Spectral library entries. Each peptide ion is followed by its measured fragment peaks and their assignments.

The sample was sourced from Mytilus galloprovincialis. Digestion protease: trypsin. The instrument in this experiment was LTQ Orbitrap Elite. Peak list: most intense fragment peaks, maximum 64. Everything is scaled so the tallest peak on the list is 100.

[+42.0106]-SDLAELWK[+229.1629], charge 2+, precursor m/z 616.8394
100.934 (9)
118.316 (9)
136.564 (10)
143.220 (10)
159.092 (20) = imm(W)
196.949 (9)
197.047 (9)
201.087 (19)
201.124 (19)
213.087 (15)
227.066 (65) = b2-H2O
230.170 (50) = cleaved tag
238.657 (9)
240.518 (9)
245.078 (16) = b2
251.247 (82)
253.242 (64)
253.254 (62)
255.248 (77)
255.261 (56)
259.262 (40)
259.274 (34)
261.269 (39)
282.511 (9)
312.156 (14)
330.166 (40) = a3
349.901 (10)
358.161 (77) = b3
368.884 (11)
373.619 (10)
376.275 (100) = y1
385.099 (10)
414.785 (10)
429.198 (23) = b4
478.036 (14)
489.359 (15)
513.766 (13)
519.814 (13)
538.134 (13)
562.355 (97) = y2
601.948 (11)
603.349 (12)
648.483 (12)
664.768 (13)
675.439 (44) = y3
759.498 (13)
774.264 (12)
784.872 (12)
786.278 (22)
794.308 (12)
804.477 (26) = y4
809.621 (12)
847.447 (14)
853.181 (15)
872.012 (14)
875.513 (14) = y5
906.555 (18)
956.656 (13)
981.356 (16)
987.925 (19)
1121.352 (21)
1149.693 (18)
1159.680 (17)
1242.252 (16)
Conf.: high

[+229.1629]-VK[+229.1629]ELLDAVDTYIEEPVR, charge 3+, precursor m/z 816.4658
102.896 (10)
106.200 (10)
113.511 (10)
131.811 (11)
133.632 (12)
136.076 (21) = imm(Y)
148.316 (13)
149.968 (12)
157.628 (14)
166.151 (11)
169.133 (14)
175.119 (39) = y1
182.049 (12)
197.129 (12)
205.372 (11)
208.398 (10)
216.015 (11)
219.767 (16)
221.435 (10)
221.866 (12)
230.170 (59) = cleaved tag
253.241 (66)
253.255 (50)
254.695 (12)
255.248 (100)
255.261 (72)
257.267 (52)
259.274 (100)
300.224 (13)
301.243 (13) = a1
307.744 (12)
329.240 (13) = b1
337.491 (15)
354.215 (23) = y3-NH3
371.240 (23) = y3
375.084 (12)
379.945 (12)
383.494 (14)
394.278 (12)
401.490 (12)
408.272 (12) = b3^2
473.325 (15)
500.284 (15) = y4
530.122 (13)
541.919 (14)
556.237 (18)
574.690 (13)
578.869 (34) = b6^2
614.388 (22) = b7^2
703.346 (62)
721.439 (18) = b9^2
731.199 (15)
777.703 (16)
795.189 (16)
802.432 (18)
905.469 (27) = y7
907.932 (15)
918.486 (17)
924.530 (16)
1006.525 (63) = y8
1121.544 (21) = y9
1140.271 (25)
1291.635 (54) = y11
1797.103 (29)
Conf.: high

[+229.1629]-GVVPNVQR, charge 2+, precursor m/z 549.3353
101.071 (4) = imm(Q)
110.071 (8)
116.070 (4)
132.141 (3)
136.075 (5)
158.092 (8) = y1-NH3
173.150 (4)
175.119 (29) = y1
184.108 (3)
186.153 (6)
212.103 (22)
228.134 (8)
230.170 (66) = cleaved tag
248.181 (9)
253.242 (71)
253.254 (98)
255.248 (100)
255.261 (64)
257.255 (67)
259.198 (6) = a1
259.261 (74)
259.274 (56)
261.269 (73)
266.150 (5)
268.140 (4)
269.124 (6)
286.151 (10) = y2-NH3
287.192 (13) = b1
300.203 (3)
303.177 (4) = y2
311.171 (14) = int(VPN)
329.239 (3)
330.270 (3)
333.216 (4)
351.312 (3)
358.265 (14) = a2
375.312 (6)
376.275 (10)
386.260 (30) = b2
439.231 (6) = int(PNVQ)
445.807 (3)
448.242 (4)
457.333 (6) = a3
463.276 (4)
484.323 (3)
485.328 (54) = b3
499.263 (4) = y4-NH3
516.286 (4) = y4
579.288 (3)
596.314 (16) = y5-NH3
613.341 (20) = y5
668.430 (7) = a5
696.425 (30) = b5
712.404 (4) = y6
736.439 (4)
767.494 (5) = a6
795.489 (3) = b6
811.477 (3) = y7
868.498 (9)
926.507 (3)
938.509 (5)
939.536 (13)
940.535 (30)
942.540 (43)
Conf.: high

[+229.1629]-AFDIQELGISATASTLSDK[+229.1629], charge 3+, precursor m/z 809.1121
110.071 (21)
142.758 (13)
168.025 (15)
225.095 (15)
230.171 (67) = cleaved tag
233.650 (16)
241.080 (12)
242.113 (19)
253.241 (66)
253.254 (52)
255.248 (67)
255.260 (46)
257.267 (48)
259.261 (39)
261.267 (35)
291.875 (13)
300.963 (13)
314.130 (14)
321.992 (13)
342.880 (13)
376.276 (66) = y1
391.320 (12)
402.729 (24)
420.946 (14)
463.803 (14)
472.891 (13)
508.869 (13)
509.737 (16)
530.587 (13)
535.060 (13)
551.013 (12)
559.785 (14)
563.302 (100) = b3
574.796 (13)
578.333 (42) = y3
603.250 (13)
622.238 (16)
667.775 (14)
676.385 (72) = b4
691.420 (15) = y4
737.758 (16)
776.447 (23) = a5
777.436 (21)
804.443 (66) = b5
805.864 (21)
815.267 (15)
879.497 (36) = y6
905.491 (27) = a6
933.488 (95) = b6
1082.881 (19)
1103.595 (96) = b8
1137.548 (20)
1142.453 (18)
1254.472 (21)
1269.687 (21)
1433.692 (25)
1472.653 (20)
1474.447 (29)
1594.613 (21)
1731.466 (19)
1734.429 (27)
1781.593 (21)
1905.999 (21)
1985.298 (21)
Conf.: high